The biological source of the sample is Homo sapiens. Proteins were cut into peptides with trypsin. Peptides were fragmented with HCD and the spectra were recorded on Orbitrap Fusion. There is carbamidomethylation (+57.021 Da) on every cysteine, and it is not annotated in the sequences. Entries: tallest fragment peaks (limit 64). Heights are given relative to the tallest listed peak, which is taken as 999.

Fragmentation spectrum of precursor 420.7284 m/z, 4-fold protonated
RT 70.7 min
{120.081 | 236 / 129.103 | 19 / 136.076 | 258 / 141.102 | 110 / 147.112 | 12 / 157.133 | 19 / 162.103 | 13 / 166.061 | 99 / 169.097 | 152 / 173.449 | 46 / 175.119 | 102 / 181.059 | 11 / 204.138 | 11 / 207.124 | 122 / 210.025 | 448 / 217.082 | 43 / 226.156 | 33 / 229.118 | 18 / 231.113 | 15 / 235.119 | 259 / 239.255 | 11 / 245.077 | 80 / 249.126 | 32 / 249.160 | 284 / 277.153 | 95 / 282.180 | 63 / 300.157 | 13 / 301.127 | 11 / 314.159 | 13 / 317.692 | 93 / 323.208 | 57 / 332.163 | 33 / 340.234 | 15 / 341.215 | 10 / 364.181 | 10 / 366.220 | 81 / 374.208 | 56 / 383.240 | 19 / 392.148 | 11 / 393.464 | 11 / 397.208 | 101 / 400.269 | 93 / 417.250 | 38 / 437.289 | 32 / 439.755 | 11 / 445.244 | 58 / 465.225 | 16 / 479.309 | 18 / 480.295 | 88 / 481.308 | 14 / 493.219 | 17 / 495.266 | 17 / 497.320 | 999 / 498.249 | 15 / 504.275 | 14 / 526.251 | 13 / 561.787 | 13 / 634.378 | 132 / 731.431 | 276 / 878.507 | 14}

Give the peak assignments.
175.119 (y1), 400.269 (y3), 497.320 (y4), 249.160 (y4++), 634.378 (y5), 317.692 (y5++), 731.431 (y6), 366.220 (y6++), 878.507 (y7), 439.755 (y7++), 504.275 (y8++), 561.787 (y9++), 277.153 (b2), 374.208 (b3), 445.244 (b4), 383.240 (y3-NH3), 479.309 (y4-H2O), 480.295 (y4-NH3), 495.266 (y8-H2O++), 417.250 (a4), 141.102 (PA-CO internal), 169.097 (PA internal), 207.124 (PH-CO internal), 217.082 (DE-CO internal), 226.156 (PK internal), 229.118 (LD internal), 235.119 (PH internal), 245.077 (DE internal), 282.180 (LPA internal), 300.157 (ALD internal), 323.208 (PPK internal), 392.148 (DEF internal), 397.208 (PALD internal), 526.251 (PALDE internal), 120.081 (F immonium), 136.076 (Y immonium)

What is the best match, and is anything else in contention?
1) YLPALDEFPHPPKR - 0.99

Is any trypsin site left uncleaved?
1 skipped, after K13.

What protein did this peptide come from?
Gem-associated protein 4 (GEMIN4, P57678), residues 189 to 202.

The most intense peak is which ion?
At m/z 497.320 the ion is y4, which denotes the last 4 residues (PPKR), charge 1+.

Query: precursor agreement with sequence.
The deviation from the calculated m/z of 420.7281 is +0.8 ppm.